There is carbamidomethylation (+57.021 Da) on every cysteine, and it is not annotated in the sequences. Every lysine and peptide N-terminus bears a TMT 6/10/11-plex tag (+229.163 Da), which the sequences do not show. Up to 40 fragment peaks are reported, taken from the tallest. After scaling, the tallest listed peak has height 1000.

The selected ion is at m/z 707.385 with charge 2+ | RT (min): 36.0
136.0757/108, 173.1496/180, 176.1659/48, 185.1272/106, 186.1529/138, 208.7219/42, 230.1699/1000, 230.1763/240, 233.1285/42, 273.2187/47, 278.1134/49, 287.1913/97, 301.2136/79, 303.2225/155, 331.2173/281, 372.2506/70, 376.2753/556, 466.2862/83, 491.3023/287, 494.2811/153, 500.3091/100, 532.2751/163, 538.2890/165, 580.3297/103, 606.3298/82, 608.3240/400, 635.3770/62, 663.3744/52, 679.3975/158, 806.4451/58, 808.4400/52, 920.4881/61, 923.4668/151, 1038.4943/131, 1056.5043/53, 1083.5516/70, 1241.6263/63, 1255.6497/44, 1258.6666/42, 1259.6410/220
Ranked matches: {"TYNVTDDK": "99%"}
Modified residues: only the fixed ones
Matched intensity: 63%
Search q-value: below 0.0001
Observed mass: 1412.755 Da
Peaks accounted for: imm Y (136.0757); cleaved tag (230.1699); internal YN (278.1134); a1 (303.2225); b1 (331.2173); y1 (376.2753); a2 (466.2862); y2 (491.3023); b2 (494.2811); a3 (580.3297); y3 (606.3298); b3 (608.3240); y5 (806.4451); b5 (808.4400); y6 (920.4881); b6 (923.4668); b7 (1038.4943); y7 (1083.5516)

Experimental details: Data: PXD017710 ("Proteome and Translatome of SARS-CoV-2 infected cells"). Organism of origin: Homo sapiens. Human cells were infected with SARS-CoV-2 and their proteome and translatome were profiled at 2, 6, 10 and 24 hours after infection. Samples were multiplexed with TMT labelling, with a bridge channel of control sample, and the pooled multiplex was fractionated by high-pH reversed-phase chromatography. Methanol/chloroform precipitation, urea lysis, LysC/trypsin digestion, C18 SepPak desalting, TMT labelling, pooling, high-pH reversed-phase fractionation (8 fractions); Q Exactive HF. Recorded for this sample: run type: fraction series; material: cells; fraction: 2. The protease used was trypsin. The instrument in this experiment was Q Exactive HF; ions were fragmented by HCD.